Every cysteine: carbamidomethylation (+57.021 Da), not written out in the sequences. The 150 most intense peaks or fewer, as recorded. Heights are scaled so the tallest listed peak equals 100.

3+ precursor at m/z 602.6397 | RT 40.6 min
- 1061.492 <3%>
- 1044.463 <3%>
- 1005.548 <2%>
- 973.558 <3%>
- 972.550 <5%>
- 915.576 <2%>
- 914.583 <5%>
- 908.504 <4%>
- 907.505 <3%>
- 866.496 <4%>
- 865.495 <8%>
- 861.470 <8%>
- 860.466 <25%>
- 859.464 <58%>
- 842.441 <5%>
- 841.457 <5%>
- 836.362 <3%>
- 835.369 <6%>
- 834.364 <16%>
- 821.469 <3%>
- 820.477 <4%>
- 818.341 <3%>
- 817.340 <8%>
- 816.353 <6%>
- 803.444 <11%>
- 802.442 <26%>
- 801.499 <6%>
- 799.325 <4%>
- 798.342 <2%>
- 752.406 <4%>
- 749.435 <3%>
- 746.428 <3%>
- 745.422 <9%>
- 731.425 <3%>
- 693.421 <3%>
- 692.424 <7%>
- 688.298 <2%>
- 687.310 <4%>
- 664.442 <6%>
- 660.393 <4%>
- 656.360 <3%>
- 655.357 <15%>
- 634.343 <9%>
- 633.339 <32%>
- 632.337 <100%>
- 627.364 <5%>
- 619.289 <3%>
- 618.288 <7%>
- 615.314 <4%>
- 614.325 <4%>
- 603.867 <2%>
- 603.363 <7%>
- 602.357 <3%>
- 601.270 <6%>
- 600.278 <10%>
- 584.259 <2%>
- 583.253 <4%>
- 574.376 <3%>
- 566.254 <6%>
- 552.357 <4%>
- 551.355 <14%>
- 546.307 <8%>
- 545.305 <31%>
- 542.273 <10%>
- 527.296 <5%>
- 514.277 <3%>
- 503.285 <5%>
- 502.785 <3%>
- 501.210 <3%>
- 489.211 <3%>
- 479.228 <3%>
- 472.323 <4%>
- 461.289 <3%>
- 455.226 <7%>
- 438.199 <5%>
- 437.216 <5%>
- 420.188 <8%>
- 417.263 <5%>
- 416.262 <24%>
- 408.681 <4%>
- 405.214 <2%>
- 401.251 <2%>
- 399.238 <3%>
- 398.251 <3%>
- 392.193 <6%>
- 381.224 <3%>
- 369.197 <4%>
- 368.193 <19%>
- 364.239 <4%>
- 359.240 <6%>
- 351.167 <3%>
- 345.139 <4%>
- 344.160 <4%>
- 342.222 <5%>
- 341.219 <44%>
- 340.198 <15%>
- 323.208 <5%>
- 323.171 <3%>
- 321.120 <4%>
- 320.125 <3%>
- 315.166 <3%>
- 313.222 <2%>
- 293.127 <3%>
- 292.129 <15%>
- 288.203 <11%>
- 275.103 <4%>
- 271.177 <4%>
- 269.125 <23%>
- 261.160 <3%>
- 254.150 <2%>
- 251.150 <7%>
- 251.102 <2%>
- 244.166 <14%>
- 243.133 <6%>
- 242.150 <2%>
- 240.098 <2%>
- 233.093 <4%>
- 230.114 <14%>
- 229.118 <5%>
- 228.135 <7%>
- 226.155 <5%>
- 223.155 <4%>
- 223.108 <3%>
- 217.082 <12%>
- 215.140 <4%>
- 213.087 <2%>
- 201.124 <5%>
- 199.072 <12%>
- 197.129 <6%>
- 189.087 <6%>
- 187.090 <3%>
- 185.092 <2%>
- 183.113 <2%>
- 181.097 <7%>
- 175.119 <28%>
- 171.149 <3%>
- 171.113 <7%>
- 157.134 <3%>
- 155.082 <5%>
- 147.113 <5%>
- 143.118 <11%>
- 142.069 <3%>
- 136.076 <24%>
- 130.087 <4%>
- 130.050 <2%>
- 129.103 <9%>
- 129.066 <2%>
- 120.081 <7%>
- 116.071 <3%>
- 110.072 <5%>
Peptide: PGNVSYSEIGGLSEQIR, firm, 99%
Modified residues: none
Formula: C77H124N22O28
Monoisotopic mass: 1804.8955 Da
Bond coverage: 14 of 16
Measured neutral mass: 1804.897 Da
Residues whose order the peaks leave open: P1-G2, S7-E8
Identified fragments: 136.076 immonium Y, 143.118 int. IG-CO, 155.082 b2, 171.113 int. IG, 175.119 y1, 183.113 int. LS-H2O, 189.087 int. SE-CO, 199.072 int. SE-H2O, 201.124 int. LS, 215.140 int. EI-CO, 217.082 int. SE, 223.108 int. SY-CO, 228.135 int. IGG, 233.093 int. SY-H2O, 242.150 int. QI, 243.133 int. EI, 251.102 int. SY, 269.125 b3, 271.177 y2-NH3, 288.203 y2, 315.166 int. GGLS, 340.198 a4, 341.219 int. IGGL, 342.222 int. IGGL M+1, 345.139 int. SEQ, 351.167 b4-NH3, 368.193 b4, 369.197 b4 M+1, 398.251 y3-H2O, 399.238 y3-NH3, 416.262 y3, 417.263 y3 M+1, 437.216 b5-H2O, 438.199 b5-NH3, 455.226 b5, 527.296 y4-H2O, 545.305 y4, 546.307 y4 M+1, 600.278 b6-H2O, 614.325 y5-H2O, 615.314 y5-NH3, 618.288 b6, 619.289 b6 M+1, 632.337 y5, 633.339 y5 M+1, 634.343 y5 M+2, 687.310 b7-H2O, 688.298 b7-NH3, 745.422 y6, 746.428 y6 M+1, 802.442 y7, 803.444 y7 M+1, 816.353 b8-H2O, 817.340 b8-NH3, 818.341 b8-NH3 M+1, 834.364 b8, 835.369 b8 M+1, 841.457 y8-H2O, 842.441 y8-NH3, 859.464 y8, 860.466 y8 M+1, 861.470 y8 M+2, 972.550 y9, 973.558 y9 M+1, 1044.463 b11-NH3, 1061.492 b11

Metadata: The specimen is from Homo sapiens. The data were collected using HCD fragmentation.